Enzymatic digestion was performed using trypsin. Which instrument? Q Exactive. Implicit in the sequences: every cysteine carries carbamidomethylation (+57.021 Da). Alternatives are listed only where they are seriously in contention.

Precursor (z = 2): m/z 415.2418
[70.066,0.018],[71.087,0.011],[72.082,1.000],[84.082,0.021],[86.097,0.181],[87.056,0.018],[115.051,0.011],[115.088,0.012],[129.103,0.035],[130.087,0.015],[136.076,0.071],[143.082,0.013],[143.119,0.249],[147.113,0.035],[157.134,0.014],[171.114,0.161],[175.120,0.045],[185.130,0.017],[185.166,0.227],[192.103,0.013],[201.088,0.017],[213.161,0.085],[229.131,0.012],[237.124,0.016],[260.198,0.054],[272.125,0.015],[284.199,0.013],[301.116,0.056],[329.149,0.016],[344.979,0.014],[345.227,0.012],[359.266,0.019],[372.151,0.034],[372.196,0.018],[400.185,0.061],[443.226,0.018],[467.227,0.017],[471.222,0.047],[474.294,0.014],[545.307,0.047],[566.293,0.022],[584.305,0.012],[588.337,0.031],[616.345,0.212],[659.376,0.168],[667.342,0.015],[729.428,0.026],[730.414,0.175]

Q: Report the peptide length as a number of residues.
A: Its length is 8 residues.

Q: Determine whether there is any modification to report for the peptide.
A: No, nothing to report.

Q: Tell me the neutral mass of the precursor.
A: Subtract 1.00728 from the m/z and multiply the result by 2: 828.469 Da.

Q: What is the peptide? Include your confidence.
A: VAANDVIK 99%

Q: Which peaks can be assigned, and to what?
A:
72.082  immonium V
84.082  immonium K-NH3
86.097  immonium L/I
87.056  immonium N
115.088  internal AA-CO
129.103  y1-H2O
130.087  y1-NH3
143.082  internal AA
143.119  a2
147.113  y1
171.114  b2
185.166  internal VI-CO
213.161  internal VI
260.198  y2
301.116  internal AND
329.149  internal NDV
359.266  y3
372.151  internal AAND
400.185  internal ANDV
443.226  a5
471.222  b5
474.294  y4
588.337  y5
659.376  y6
730.414  y7

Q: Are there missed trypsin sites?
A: Missed sites: 0.

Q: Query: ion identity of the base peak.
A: Ion immonium V is the peak at m/z 72.082: the immonium ion of valine.